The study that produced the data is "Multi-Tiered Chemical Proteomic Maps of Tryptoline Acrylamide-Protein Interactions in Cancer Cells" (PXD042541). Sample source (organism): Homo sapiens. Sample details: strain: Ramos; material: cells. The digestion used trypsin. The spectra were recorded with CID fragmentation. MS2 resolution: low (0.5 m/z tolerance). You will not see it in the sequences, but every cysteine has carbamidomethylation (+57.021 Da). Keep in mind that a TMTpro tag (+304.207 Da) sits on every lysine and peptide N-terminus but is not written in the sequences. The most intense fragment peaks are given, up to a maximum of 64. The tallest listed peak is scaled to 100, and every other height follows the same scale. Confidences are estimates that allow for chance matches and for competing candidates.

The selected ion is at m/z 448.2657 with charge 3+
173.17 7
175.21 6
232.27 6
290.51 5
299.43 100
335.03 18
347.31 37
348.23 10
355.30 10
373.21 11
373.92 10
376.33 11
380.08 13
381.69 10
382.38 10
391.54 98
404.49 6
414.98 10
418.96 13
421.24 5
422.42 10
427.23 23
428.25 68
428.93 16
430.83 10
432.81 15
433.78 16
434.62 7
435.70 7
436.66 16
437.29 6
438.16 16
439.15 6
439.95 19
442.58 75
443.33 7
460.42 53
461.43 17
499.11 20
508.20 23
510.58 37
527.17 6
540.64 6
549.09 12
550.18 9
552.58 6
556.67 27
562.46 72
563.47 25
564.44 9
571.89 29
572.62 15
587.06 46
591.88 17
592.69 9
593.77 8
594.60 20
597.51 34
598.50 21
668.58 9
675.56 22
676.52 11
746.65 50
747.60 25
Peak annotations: 175.21 -> y1 | 299.43 -> y5++ | 335.03 -> y6++ | 347.31 -> y3 | 373.92 -> b5++ | 376.33 -> b1 | 391.54 -> y7++ | 460.42 -> y4 | 461.43 -> y4 M+1 | 499.11 -> b7++ | 540.64 -> b8-H2O++ | 562.46 -> b3 | 563.47 -> b3 M+1 | 597.51 -> y5 | 668.58 -> y6 | 675.56 -> b4 | 676.52 -> b4 M+1 | 746.65 -> b5 | 747.60 -> b5 M+1
Best match: AADLAHITAR
P(correct): 0.99
Mods: only the fixed ones; Molecular formula: C52[13C]7H100N16[15N]2O17; Backbone bonds with an ion: 7 of 9; Source protein: DNA replication factor Cdt1 (CDT1, Q9H211); Location: 526-535; Order not shown by the fragments: A2-D3, T8-A9